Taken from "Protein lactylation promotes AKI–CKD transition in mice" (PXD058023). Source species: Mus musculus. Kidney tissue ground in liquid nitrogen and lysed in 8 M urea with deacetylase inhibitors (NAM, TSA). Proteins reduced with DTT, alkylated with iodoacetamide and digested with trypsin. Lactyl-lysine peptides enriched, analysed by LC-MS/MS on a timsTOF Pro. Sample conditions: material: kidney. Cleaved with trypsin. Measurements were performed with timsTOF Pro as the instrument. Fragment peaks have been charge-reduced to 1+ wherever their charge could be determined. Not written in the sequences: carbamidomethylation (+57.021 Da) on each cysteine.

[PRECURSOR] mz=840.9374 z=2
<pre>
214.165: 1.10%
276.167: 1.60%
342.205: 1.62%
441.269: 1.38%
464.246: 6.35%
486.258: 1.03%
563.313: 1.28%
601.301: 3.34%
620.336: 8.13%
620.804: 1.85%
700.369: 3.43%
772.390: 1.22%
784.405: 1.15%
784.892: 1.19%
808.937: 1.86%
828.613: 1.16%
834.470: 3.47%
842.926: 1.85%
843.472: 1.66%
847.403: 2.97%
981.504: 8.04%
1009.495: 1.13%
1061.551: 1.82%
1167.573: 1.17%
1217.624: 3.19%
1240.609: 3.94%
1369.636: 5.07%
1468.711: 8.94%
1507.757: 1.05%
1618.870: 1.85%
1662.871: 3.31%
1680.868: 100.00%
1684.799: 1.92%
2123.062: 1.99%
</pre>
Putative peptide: LVVECVM[Oxidation]K[hydroxyisobutyryl]GVTSTR
Confidence: 90%
Mods: oxidation on M7 and hydroxyisobutyrylation on K8; Calculated monoisotopic mass: 1679.8586 Da; Precursor error: +1.0 ppm; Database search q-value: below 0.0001; Taxon: Mus musculus; Neutral mass: 1679.860 Da; Order not shown by the fragments: L1-V2, T11-S12, T13-R14
Fragment assignments:
276.167: y2
464.246: y4
563.313: y5
620.336: y6
834.470: y7
981.504: y8
1240.609: y10
620.804: y10 2+
1369.636: y11
1468.711: y12
441.269: b4
601.301: b5
700.369: b6
847.403: b7
1217.624: b10
808.937: prec-CH4SO 2+
1680.868: prec